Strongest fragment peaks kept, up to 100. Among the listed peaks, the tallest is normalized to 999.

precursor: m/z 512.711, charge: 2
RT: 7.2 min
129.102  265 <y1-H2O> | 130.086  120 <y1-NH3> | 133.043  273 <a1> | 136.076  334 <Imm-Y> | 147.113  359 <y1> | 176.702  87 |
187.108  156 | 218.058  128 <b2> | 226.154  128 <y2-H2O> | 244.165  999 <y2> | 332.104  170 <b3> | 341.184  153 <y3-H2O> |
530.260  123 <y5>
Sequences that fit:
1. C[+57.0215]GNYNGDPK: near certain
Monoisotopic mass: 1023.4080 Da; Share of listed intensity explained: 93%; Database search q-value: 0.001; Protein match: IgGFc-binding protein (FCGBP, Q9Y6R7); Protein's organism: Homo sapiens; Precursor neutral mass: 1023.407 Da; Termini: one end was not made by the enzyme; Residues the ladder does not order: C1-G2, N5-D7

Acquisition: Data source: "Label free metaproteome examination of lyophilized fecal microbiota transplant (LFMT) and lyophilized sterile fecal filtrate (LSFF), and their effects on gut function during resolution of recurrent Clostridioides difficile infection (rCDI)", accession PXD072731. In terms of species, the sample is from Homo sapiens. Digestion: trypsin. Instrument: Orbitrap Exploris 480, HCD.